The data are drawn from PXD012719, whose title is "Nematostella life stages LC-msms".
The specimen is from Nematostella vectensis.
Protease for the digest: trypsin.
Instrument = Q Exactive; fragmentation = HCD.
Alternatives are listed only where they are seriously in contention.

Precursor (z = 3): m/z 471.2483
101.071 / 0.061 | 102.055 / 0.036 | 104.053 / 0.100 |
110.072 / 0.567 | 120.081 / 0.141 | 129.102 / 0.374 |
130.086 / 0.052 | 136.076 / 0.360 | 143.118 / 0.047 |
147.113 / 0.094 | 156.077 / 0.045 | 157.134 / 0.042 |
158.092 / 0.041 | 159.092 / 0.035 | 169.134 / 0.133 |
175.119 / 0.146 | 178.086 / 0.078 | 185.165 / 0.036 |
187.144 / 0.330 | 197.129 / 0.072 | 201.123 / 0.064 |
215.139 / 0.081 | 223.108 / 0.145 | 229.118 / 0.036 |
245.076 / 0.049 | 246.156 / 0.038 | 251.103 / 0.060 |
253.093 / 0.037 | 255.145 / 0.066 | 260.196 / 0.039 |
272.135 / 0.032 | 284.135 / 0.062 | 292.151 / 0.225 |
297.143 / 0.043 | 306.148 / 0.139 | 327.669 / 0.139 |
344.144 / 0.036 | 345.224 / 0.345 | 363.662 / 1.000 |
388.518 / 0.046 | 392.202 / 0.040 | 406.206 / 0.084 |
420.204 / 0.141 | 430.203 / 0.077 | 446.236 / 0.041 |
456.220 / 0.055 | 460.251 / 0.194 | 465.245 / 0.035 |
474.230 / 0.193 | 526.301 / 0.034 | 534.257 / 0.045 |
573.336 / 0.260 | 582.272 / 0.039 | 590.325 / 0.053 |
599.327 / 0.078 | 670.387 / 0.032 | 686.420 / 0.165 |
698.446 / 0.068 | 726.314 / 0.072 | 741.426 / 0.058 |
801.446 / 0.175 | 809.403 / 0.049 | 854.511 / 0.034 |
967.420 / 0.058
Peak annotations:
imm. H 110.072
y1-NH3 158.092
y1 175.119
int DL-CO 201.123
int DL 229.118
int HD 253.093
b2 272.135
b5-H2O++ 297.143
b5++ 306.148
y3 345.224
b6++ 363.662
b7++ 420.204
a4 446.236
b4-H2O 456.220
y4 460.251
prec-H2O+++ 465.245
b4 474.230
b9++ 534.257
y5 573.336
y6 686.420
b6 726.314
y7 801.446
Match: RDTTHDLLDGLR (confidence 99%)
Modified residues: none | Formula: C58H98N20O21 | Monoisotopic mass: 1410.7215 Da | Precursor mass error: +1.1 ppm | Explained intensity: 51% | Bonds covered: 8 of 11 | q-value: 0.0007 | Termini: one end was not made by the enzyme | Order taken from the database: R1-D2, G10-L11